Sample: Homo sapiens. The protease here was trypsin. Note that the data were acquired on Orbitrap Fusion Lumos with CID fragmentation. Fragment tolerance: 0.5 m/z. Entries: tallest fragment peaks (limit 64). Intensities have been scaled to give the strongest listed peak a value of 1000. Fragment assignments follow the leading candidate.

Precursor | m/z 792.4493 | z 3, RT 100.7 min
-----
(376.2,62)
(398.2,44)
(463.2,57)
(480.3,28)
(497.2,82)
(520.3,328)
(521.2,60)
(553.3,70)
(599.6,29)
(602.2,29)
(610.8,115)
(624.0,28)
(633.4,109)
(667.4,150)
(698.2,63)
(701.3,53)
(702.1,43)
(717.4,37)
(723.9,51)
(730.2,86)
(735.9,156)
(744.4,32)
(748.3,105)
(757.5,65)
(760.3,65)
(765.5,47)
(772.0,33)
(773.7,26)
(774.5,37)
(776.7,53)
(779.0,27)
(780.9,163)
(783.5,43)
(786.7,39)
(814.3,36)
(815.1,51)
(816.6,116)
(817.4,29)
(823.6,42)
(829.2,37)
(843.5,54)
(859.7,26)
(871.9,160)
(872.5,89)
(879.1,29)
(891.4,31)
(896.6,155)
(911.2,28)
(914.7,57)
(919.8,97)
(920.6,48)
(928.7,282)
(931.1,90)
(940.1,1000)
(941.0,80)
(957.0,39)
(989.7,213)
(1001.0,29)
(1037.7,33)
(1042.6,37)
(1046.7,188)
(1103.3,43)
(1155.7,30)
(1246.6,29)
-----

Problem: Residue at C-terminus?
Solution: It is lysine (K).

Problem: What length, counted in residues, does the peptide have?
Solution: Number of residues: 18.

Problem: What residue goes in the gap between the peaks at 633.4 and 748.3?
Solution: The gap amounts to 114.9; the matching residue is aspartate (D) at residue mass 115.0.

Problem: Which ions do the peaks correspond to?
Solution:
mz,ion
376.2,y1
463.2,y2
520.3,y3
633.4,y4
748.3,y5
553.3,y6²⁺
610.8,y7²⁺
667.4,y8²⁺
723.9,y9²⁺
780.9,y10²⁺
816.6,y11²⁺
896.6,y12²⁺
940.1,y13²⁺
989.7,y14²⁺
1046.7,y15²⁺
735.9,y16³⁺
398.2,b4
497.2,b5
744.4,b7
1042.6,b10
1155.7,b11
871.9,b14²⁺
928.7,b15²⁺
957.0,b16²⁺
931.1,y13-H2O²⁺
480.3,b5-NH3
521.2,y3 iso1

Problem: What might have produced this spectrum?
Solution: VALNVSC(+57.02)ANLLDK(+229.16)DIGSK(+229.16)
How sure: 0.99

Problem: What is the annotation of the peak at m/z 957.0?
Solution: It is b16²⁺ at m/z 957.0: the first 16 residues (VALNVSCANLLDKDIG), charge 2+.

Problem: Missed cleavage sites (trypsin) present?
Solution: 1 left uncut: after K13.